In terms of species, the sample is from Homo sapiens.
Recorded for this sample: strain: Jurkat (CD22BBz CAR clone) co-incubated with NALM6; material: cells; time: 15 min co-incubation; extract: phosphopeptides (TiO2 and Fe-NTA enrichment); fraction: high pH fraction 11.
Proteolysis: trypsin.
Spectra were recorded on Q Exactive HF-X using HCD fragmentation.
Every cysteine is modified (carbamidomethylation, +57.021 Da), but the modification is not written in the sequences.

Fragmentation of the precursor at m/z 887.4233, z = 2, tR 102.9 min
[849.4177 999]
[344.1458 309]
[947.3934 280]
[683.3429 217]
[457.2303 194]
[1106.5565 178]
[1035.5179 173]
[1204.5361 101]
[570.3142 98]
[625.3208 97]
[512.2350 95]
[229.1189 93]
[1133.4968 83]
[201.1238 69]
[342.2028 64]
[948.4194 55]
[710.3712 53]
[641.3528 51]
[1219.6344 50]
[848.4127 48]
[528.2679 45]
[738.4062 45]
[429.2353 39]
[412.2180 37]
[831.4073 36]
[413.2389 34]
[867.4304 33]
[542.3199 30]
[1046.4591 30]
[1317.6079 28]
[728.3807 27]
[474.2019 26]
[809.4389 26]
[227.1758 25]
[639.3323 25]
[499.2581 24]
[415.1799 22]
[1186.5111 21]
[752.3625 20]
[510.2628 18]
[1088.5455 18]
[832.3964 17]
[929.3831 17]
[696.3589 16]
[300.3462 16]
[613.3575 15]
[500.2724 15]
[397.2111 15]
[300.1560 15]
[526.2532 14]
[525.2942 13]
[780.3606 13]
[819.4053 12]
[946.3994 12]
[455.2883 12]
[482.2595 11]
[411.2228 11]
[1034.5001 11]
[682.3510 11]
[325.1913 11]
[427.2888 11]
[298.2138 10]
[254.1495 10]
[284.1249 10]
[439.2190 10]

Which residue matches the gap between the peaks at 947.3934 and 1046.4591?
The distance between the peaks is 99.0657, which fits the residue mass of valine (V), 99.0684.

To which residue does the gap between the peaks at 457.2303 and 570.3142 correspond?
A residue mass of 113.0841, that of leucine or isoleucine (L/I), matches the observed gap of 113.0839.

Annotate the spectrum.
325.1913 -> y3+ +GSR(+6), 499.2581 -> y5+ +SS, 683.3429 -> y7+ +PS, 947.3934 -> y9+ +PS(ph), 474.2019 -> y9++, 1046.4591 -> y10+ +V, 1133.4968 -> y11+ +S, 1204.5361 -> y12+ +A, 1317.6079 -> y13+ +L, 229.1189 -> b2+ +DL, 344.1458 -> b3+ +D, 457.2303 -> b4+ +L, 570.3142 -> b5+ +L, 641.3528 -> b6+ +A, 728.3807 -> b7+ +S, 752.3625 -> y8-H3PO4+, 849.4177 -> y9-H3PO4+, 929.3831 -> y9-H2O+, 1035.5179 -> y11-H3PO4+, 1106.5565 -> y12-H3PO4+, 1186.5111 -> y12-H2O+, 1219.6344 -> y13-H3PO4+, 439.2190 -> b4-H2O+, 710.3712 -> b7-H2O+, 809.4389 -> b8-H2O+, 201.1238 -> a2+, 429.2353 -> a4+, 542.3199 -> a5+, 613.3575 -> a6+, 227.1758 -> internal-LL, 298.2138 -> internal-LLA, 342.2028 -> internal-LDL, 413.2389 -> internal-DLLA, 455.2883 -> internal-LDLL

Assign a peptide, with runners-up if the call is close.
DLDLLASVPS(ph)PSSSGSR(+6), 0.99

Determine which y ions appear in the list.
y3, y5, y7, y9, y10, y11, y12 and y13.

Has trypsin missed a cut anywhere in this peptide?
Zero.